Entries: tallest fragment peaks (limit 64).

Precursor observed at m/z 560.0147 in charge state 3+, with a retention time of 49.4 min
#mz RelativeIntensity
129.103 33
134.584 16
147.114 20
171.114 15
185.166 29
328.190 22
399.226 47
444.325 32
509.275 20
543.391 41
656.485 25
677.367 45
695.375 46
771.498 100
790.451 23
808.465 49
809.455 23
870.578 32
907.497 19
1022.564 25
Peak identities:
  771.498 y7
  808.465 b8
  399.226 internal DLVA
  695.375 b7
  677.367 b7-H2O
  543.391 y5
  129.103 y1-H2O
  870.578 y8
  444.325 y4
  1022.564 b10
  656.485 y6
  790.451 b8-H2O
  328.190 internal LVD
  147.114 y1
  509.275 b5
  171.114 internal VA
Possible peptides: {"VPTPNVSLVDLVAILK": "good, 95%"}
Mass error: +8.7 ppm; Bonds covered: 8 of 15; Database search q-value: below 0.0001; Precursor neutral mass: 1677.022 Da

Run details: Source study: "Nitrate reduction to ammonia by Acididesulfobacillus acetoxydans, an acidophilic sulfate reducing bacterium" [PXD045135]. Species sampled: Acididesulfobacillus acetoxydans. Sample conditions: strain: DSM 29876; material: cells; medium: anoxic basal medium with glycerol and yeast extract; time: mid-exponential phase; treatment: nitrate as electron acceptor (20 mM nitrate). Proteins were cut into peptides with trypsin. Acquired on Orbitrap Exploris 480 with HCD.